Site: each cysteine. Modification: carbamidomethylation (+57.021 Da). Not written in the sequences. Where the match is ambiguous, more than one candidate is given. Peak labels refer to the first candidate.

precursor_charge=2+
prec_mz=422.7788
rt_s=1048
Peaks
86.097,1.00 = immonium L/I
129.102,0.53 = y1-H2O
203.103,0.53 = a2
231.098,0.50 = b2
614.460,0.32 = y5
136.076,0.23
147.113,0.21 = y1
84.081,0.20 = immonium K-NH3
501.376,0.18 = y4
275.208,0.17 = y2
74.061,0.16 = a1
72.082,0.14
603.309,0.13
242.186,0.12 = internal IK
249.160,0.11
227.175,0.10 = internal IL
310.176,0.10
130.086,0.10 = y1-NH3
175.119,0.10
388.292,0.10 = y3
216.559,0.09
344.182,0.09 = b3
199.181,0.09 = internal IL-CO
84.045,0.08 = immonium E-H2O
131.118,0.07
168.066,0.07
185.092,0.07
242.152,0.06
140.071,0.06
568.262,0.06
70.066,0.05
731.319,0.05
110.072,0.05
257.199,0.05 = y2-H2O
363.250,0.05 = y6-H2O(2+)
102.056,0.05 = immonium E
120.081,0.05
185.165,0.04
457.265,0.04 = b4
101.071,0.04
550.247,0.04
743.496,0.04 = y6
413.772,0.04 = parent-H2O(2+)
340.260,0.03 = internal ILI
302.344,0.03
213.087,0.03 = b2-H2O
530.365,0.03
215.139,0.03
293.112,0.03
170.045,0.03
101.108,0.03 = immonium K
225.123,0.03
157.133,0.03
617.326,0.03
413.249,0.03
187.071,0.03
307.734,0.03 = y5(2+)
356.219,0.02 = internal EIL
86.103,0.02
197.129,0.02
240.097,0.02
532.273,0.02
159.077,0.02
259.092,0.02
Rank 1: TEILIKK (confident, 98%)
Modified residues: none
Calculated mass: 843.5430 Da
Error: +0.1 ppm
Explained intensity: 70%
Bonds covered: 6 of 6
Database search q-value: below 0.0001
Measured neutral mass: 843.543 Da
Order taken from the database: none

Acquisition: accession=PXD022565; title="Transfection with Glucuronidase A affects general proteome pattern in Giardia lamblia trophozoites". Organism of origin: Giardia duodenalis assemblage B. Sample details: strain: WBC6; material: trophozoites; genotype: wild type (untransfected); medium: modified TYI-S-33. Proteins were subjected to digestion with trypsin. Spectra were acquired by HCD fragmentation; the instrument was Q Exactive HF.